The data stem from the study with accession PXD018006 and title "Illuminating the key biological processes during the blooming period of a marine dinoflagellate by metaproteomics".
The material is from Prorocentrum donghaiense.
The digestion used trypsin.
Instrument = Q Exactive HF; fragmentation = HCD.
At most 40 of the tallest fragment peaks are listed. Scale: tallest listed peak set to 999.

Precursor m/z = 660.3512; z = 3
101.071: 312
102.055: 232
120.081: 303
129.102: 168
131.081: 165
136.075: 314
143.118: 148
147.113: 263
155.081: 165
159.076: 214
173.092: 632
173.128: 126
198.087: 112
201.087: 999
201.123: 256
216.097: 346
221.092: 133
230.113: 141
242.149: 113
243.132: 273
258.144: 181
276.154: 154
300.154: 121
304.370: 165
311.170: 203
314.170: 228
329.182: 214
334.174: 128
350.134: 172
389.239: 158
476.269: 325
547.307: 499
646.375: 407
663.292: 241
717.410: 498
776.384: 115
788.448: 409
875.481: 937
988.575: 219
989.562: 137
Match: no peptide assigned
Precursor neutral mass: 1978.032 Da